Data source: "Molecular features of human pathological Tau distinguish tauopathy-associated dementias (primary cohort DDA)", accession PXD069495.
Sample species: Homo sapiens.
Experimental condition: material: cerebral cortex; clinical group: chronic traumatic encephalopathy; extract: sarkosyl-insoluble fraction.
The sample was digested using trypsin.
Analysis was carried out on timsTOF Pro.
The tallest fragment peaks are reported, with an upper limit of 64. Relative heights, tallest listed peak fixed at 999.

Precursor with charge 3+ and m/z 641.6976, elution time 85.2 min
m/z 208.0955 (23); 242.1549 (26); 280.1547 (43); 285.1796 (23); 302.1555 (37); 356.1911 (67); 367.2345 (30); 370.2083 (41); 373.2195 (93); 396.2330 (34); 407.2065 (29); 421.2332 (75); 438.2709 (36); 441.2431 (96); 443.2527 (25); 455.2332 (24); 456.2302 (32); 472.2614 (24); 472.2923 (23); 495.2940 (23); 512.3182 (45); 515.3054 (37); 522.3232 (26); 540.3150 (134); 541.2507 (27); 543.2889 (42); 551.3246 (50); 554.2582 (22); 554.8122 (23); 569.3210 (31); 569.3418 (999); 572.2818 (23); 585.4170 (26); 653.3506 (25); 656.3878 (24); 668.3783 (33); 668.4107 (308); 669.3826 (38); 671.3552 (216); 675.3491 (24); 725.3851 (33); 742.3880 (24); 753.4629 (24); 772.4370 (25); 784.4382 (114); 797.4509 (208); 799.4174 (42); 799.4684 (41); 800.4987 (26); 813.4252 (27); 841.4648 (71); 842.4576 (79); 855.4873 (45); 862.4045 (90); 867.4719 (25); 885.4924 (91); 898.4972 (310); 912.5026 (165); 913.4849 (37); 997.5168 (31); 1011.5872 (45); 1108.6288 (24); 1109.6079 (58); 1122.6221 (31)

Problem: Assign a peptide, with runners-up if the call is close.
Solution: LQQAVMLGALTEVPVPTR
Match confidence: 0.99

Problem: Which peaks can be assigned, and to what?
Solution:
373.2195,y3
472.2923,y4
569.3418,y5
285.1796,y5^2
668.4107,y6
797.4509,y7
898.4972,y8
1011.5872,y9
370.2083,b3
441.2431,b4
540.3150,b5
671.3552,b6
784.4382,b7
841.4648,b8
912.5026,b9
356.1911,y3-NH3
551.3246,y5-H2O
1122.6221,y11-NH3
653.3506,b6-H2O
1108.6288,b11-H2O
1109.6079,b11-NH3
512.3182,a5
302.1555,internal AVM
443.2527,internal LTEV

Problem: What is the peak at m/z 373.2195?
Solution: The m/z 373.2195 peak is y3, meaning the last 3 residues (PTR), charge 1+.

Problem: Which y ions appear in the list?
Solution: y3, y4, y5, y6, y7, y8 and y9.

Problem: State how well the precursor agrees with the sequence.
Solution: A theoretical m/z of 641.6959 puts the error at +2.6 ppm.

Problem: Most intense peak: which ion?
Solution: Identity of m/z 569.3418: y5 - the last 5 residues (PVPTR), charge 1+.